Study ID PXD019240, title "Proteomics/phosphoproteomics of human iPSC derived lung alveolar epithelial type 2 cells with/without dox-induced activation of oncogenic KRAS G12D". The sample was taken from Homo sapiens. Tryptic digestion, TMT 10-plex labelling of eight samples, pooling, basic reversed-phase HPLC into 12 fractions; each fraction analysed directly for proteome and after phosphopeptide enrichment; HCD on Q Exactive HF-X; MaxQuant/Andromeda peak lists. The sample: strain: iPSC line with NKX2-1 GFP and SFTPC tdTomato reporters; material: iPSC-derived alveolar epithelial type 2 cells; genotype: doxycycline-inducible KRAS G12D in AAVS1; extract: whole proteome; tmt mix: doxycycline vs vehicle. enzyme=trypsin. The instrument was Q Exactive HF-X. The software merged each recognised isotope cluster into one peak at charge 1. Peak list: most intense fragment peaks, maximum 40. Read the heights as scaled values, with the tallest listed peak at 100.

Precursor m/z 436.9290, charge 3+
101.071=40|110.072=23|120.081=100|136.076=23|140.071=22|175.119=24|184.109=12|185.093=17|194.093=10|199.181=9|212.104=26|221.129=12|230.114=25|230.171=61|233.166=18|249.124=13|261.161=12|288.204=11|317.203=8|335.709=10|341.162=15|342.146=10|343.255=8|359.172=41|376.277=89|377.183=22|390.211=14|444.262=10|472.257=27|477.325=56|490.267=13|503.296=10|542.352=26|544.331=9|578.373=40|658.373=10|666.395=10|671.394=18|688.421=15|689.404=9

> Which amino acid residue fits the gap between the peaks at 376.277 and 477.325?
The peaks are 101.048 apart, matching threonine (T) with residue mass 101.048.

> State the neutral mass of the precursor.
1307.765 Da, where the mass equals 3 times (m/z − 1.00728).

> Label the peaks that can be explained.
376.277 (y1+ +K[TMT6plex]); 477.325 (y2+ +T); 578.373 (y3+ +T); 230.114 (b2+ +QT); 377.183 (b3+ +F); 490.267 (b4+ +L); 688.421 (y4-H2O+); 689.404 (y4-NH3+); 212.104 (b2-H2O+); 359.172 (b3-H2O+); 472.257 (b4-H2O+); 101.071 (a1+); 221.129 (internal TF-CO); 233.166 (internal FL-CO); 249.124 (internal TF); 261.161 (internal FL); 120.081 (imm(F)); 230.171 (tag ion)

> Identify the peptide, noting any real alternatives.
QTFLLQTTK[TMT6plex] [very strong]

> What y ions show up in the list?
y1, y2 and y3.

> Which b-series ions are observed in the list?
b2, b3 and b4.

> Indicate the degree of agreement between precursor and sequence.
The error is 0.0 ppm, given a calculated m/z of 436.9290.